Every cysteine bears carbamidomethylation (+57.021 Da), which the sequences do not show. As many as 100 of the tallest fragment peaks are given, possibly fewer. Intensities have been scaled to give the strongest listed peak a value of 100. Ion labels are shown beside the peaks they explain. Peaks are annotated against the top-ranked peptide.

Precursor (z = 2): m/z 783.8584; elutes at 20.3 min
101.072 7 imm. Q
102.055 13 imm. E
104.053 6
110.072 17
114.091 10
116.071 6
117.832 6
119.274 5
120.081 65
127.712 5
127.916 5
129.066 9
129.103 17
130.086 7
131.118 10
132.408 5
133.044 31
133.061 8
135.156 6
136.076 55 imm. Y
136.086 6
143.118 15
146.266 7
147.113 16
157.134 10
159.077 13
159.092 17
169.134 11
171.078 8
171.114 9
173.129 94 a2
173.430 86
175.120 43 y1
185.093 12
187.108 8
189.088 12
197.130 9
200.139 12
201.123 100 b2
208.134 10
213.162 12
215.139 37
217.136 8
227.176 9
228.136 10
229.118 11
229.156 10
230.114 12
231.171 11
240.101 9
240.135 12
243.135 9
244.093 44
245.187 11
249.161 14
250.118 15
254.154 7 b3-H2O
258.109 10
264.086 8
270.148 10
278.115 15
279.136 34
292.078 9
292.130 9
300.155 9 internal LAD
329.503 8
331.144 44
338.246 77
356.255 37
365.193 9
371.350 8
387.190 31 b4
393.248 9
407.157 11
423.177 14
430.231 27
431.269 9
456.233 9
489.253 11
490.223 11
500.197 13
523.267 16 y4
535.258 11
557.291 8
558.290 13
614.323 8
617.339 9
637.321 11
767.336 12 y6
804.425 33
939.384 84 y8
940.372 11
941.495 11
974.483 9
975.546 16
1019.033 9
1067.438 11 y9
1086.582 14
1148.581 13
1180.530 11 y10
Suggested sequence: SLADLQGDEDNAYR (99%)
Mods: none | Formula: C64H99N19O27 | Monoisotopic mass: 1565.6958 Da | Error: +4.1 ppm | Cleavages seen: 7 of 13 | Species: Arabidopsis thaliana | Neutral mass: 1565.702 Da

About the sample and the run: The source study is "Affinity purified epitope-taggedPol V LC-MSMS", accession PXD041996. This sample is of Arabidopsis thaliana origin. Conditions of this sample: strain: T87 cell line; material: cultured cells; genotype: stably expressing 3xFLAG-10xHis-NRPE1 and GFP; extract: anti-FLAG affinity purified Pol V complex; medium: JPL3 medium. For digestion, trypsin was used. Fragmentation: HCD; instrument: Q Exactive.